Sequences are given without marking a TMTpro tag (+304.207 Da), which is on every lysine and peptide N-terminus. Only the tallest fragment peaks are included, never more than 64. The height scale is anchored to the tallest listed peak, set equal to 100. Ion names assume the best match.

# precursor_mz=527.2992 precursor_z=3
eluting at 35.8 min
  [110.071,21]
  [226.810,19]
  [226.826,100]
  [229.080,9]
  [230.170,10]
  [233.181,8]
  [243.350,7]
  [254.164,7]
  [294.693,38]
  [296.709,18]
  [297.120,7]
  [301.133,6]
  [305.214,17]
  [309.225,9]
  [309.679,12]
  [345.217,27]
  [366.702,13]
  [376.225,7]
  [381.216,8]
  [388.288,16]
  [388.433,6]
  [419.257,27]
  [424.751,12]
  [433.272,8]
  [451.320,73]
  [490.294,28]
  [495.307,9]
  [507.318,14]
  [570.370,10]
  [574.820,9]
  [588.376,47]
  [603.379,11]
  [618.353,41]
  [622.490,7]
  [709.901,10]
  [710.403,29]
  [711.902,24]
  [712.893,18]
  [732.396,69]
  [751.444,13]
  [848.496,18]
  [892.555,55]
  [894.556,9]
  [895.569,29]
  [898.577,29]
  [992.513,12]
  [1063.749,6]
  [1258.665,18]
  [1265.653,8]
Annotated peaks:
451.32  y1
732.40  b4
588.38  y2
618.35  b3
294.69  y2++
490.29  b2
419.26  b1
110.07  H immonium
848.50  y4
305.21  intact tag
751.44  y3
424.75  y4++
992.51  b6
570.37  y2-H2O
376.23  y3++
First choice: NAQNPYHK
P(correct): 0.99
Other possibilities: none close
Molecular formula: C58[13C]14H112N16[15N]4O19
Monoisotopic mass: 1578.8764 Da
Mass error: -0.4 ppm
Order not fixed by the main ion series: none

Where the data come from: The protein sample was treated with trypsin for digestion. The data come from Orbitrap Fusion Lumos.